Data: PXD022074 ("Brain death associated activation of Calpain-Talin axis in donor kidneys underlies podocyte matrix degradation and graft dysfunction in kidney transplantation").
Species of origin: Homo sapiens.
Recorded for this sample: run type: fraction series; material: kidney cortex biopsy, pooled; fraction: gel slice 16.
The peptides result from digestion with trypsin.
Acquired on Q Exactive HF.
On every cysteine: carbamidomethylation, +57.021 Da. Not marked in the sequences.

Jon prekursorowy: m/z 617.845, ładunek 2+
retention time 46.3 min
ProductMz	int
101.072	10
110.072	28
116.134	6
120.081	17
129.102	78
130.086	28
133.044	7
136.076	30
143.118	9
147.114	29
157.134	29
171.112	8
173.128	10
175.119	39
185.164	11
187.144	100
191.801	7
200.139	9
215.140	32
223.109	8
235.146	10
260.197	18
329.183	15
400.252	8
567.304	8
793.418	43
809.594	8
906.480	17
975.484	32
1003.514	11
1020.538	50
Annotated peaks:
m/z 147.114: y1 +K
m/z 260.197: y2 +L
m/z 793.418: y6
m/z 1020.538: y8 +NI
m/z 215.140: b2 +TL
m/z 329.183: b3 +N
m/z 975.484: b8
m/z 129.102: y1-18
m/z 130.086: y1-17
m/z 1003.514: y8-17
m/z 187.144: a2
m/z 120.081: imm. F
Candidate sequences:
* TLNIFDRDLK (confidence 0.99)
Formula: C55H91N15O17 | Share of listed intensity explained: 63% | Protein's organism: Homo sapiens | Neutral mass: 1233.675 Da | Order not fixed by the main ion series: T1-L2, F5-D8